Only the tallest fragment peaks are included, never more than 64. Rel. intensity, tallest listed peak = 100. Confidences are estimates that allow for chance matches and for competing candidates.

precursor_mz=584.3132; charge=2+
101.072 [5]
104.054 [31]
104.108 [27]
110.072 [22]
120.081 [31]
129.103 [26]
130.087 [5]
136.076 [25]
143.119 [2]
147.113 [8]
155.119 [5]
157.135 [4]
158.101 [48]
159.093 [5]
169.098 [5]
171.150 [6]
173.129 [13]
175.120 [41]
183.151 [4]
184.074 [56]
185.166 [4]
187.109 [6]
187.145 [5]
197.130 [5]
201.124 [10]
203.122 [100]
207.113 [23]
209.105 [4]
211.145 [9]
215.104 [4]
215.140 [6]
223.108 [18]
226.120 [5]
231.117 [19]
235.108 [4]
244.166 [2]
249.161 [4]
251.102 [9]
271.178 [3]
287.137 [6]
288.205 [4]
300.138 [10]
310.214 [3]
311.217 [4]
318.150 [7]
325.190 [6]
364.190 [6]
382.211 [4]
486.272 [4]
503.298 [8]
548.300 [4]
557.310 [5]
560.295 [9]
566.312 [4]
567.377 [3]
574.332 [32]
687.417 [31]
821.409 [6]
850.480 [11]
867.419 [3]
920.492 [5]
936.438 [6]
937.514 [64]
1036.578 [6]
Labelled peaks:
* 175.12 = y1+
* 288.21 = y2+
* 503.30 = y4+
* 574.33 = y5+
* 687.42 = y6+
* 850.48 = y7+
* 937.51 = y8+
* 1036.58 = y9+
* 231.12 = b2+
* 318.15 = b3+
* 271.18 = y2-NH3+
* 486.27 = y4-NH3+
* 557.31 = y5-NH3+
* 920.49 = y8-NH3+
* 300.14 = b3-H2O+
* 203.12 = a2+
* 169.10 = internal VS-H2O
* 187.11 = internal VS
* 187.15 = internal TI-CO
* 197.13 = internal TI-H2O
* 215.14 = internal TI
* 223.11 = internal SY-CO
* 251.10 = internal SY
* 287.14 = internal ANT
* 364.19 = internal SYL
* 104.05 = Imm-M
* 136.08 = Imm-Y
Shortlist:
1. MVSYLANTIR (confidence 0.99)
Chemical formula: C51H86N14O15S; Calculated mass: 1166.6118 Da; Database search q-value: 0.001; From protein: Eukaryotic translation initiation factor 3 subunit F (1A9.200, Q9P748); Position in protein: 286-295; Cleavage: one end was not made by the enzyme; Residues whose order the peaks leave open: N7-T8

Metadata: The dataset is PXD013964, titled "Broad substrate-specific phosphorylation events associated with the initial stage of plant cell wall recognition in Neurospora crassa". The sample was obtained from Neurospora crassa. The sample: strain: FGSC 2489; genotype: wild type; medium: Vogel's salts, pre-grown on 2% sucrose; treatment: cellobiose; dose: 0.5%; time: 2 minute. For digestion, trypsin was used. Which instrument? Q Exactive.